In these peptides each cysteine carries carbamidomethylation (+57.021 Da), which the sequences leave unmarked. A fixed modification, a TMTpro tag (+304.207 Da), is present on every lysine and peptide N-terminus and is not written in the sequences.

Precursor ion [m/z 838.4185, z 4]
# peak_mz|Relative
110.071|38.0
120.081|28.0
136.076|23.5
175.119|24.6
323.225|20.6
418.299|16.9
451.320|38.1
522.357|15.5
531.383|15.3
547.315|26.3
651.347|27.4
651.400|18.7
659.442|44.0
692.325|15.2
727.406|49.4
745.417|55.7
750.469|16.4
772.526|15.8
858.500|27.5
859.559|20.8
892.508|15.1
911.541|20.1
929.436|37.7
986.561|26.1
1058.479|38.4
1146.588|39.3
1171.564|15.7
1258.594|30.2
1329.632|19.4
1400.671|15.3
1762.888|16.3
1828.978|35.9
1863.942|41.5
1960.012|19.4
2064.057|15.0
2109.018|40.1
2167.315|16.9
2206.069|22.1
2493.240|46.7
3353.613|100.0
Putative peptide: AGGGPTLQCPPPSSPEIAASLEYDYEAIR 0.90
Elemental formula: C141[13C]7H229N35[15N]2O49S
Intensity explained: 41%
Bonds covered: 13 of 28
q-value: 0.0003
Neutral mass: 3349.645 Da
Order not fixed by the main ion series: A1-G4, P5-T6, P10-I17, Y23-D24, Y25-I28
Fragment matches: imm Y at 136.076; y(1) at 175.119; b(4) at 547.315; y(5) at 651.347; y(12)-NH3 2+ at 692.325; b(6)-H2O at 727.406; b(6) at 745.417; b(7) at 858.500; y(7) at 929.436; b(8) at 986.561; y(8) at 1058.479; b(9) at 1146.588; y(9) at 1171.564; y(10) at 1258.594; y(11) at 1329.632; y(12) at 1400.671

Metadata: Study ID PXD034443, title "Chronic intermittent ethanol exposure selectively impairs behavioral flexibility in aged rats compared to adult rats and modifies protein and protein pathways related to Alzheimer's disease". Sample species: Rattus norvegicus. Protein digestion was performed with trypsin. Spectra were acquired on Q Exactive HF.